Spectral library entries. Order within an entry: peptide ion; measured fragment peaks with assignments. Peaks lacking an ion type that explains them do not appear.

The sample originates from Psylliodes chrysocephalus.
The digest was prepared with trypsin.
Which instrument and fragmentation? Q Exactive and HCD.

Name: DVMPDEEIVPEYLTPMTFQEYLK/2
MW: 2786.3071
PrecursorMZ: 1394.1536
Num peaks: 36
213.087 4 internal PD
215.103 5 b2
342.130 16 internal PDE
346.143 3 b3
372.178 1 internal EEI
423.263 1 y3
471.173 31 internal PDEE
473.172 3 internal MPDE
487.205 1 internal DEEI
552.302 2 y4
584.257 33 internal PDEEI
604.295 2 internal PEYLT
605.279 1 internal PMTFQ
680.363 4 y5
683.325 26 internal PDEEIV
687.267 4 b6
734.320 3 internal PMTFQE
816.305 10 b7
827.432 4 y6
911.391 3 b8-18
928.483 4 y7
929.389 20 b8
1010.458 5 b9-18
1028.462 13 b9
1156.572 30 y9
1221.592 8 y20^2
1257.618 14 y10
1370.703 5 y11
1533.754 5 y12
1613.739 3 b14-18
1662.797 1 y13
1741.846 4 y14-18
1759.865 100 y14
1858.939 18 y15
1972.037 6 y16
2101.035 1 y17
Estimated confidence: 0.90

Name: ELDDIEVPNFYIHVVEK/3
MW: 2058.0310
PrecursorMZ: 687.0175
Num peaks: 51
147.113 9 y1
169.134 3 internal VP-28
184.109 4 internal PN-28
197.129 31 internal VP
201.123 33 internal LD-28
203.066 3 internal DD-28
212.103 22 internal PN
215.139 72 a2
225.123 23 b2-18
229.118 16 internal LD
231.061 14 internal DD
243.134 31 b2
251.149 2 internal IH
258.145 6 y2-18
276.157 10 y2
340.151 19 b3-18
342.202 4 internal IEV
344.145 22 internal LDD
350.217 2 internal IHV
358.161 16 b3
359.171 14 internal PNF
375.223 13 y3
414.212 2 internal YIH
445.192 3 a4
455.177 43 b4-18
465.249 2 internal HVVE
473.188 32 b4
474.292 6 y4
513.281 3 internal YIHV
558.279 4 a5
568.258 7 b5-18
574.808 7 y9^2
586.272 3 b5
611.352 22 y5
614.332 3 y10-18^2
614.824 13 y10-17^2
623.336 100 y10^2
635.322 5 internal PNFYI
672.868 14 y11^2
697.297 3 b6-18
715.318 3 b6
724.439 14 y6
728.385 7 y12-18^2
737.390 4 y12^2
772.376 8 internal PNFYIH
887.500 17 y7
1034.570 17 y8
1148.610 12 y9
1228.631 3 y10-17
1245.662 52 y10
1344.722 2 y11
Estimated confidence: 0.99

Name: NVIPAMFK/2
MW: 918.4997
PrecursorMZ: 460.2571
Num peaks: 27
70.066 4 imm(P)
72.081 18 imm(V)
84.081 4 imm(K-17)
86.097 90 imm(L/I)
87.056 5 a1
104.053 5 imm(M)
120.081 4 imm(F)
129.102 7 y1-18
130.086 5 y1-17
141.103 8 internal PA-28
147.113 11 y1
169.097 21 internal PA
186.124 100 a2
211.144 3 internal IP
214.119 56 b2
276.170 1 y2-18
282.181 5 internal IPA
294.181 11 y2
297.159 10 y5^2
300.138 11 internal PAM
327.203 7 b3
413.223 2 internal IPAM
425.223 9 y3
447.205 7 internal PAMF
496.260 4 y4
593.312 41 y5
706.397 18 y6
Estimated confidence: 0.99

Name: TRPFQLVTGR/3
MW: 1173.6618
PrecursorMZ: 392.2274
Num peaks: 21
84.045 36 imm(Q-17)
86.097 68 imm(L/I)
101.071 17 imm(Q)
120.081 100 imm(F)
158.092 10 y1-17
175.119 31 y1
215.113 8 y2-17
232.140 14 y2
241.130 23 b2-17
258.157 16 b2
315.672 21 b5^2
316.165 19 y3-17
333.188 100 y3
432.256 74 y4
474.286 10 a4
502.278 33 b4
545.341 51 y5
602.343 7 a5
630.336 43 b5
715.422 12 a6
743.421 20 b6
Estimated confidence: 0.99

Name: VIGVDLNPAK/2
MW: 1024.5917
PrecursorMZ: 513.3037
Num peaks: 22
72.081 20 imm(V)
86.097 50 imm(L/I)
129.102 6 y1-18
147.113 4 y1
171.113 3 internal IG
185.165 100 a2
213.160 24 b2
218.150 1 y2
270.182 8 b3
272.124 3 internal GVD
297.192 1 y3-18
315.203 26 y3
343.161 2 internal DLN
385.207 2 internal IGVD
412.218 1 y4-17
429.246 6 y4
463.770 2 y9^2
542.335 7 y5
657.358 10 y6
756.421 3 y7
813.447 47 y8
926.525 4 y9
Estimated confidence: 0.99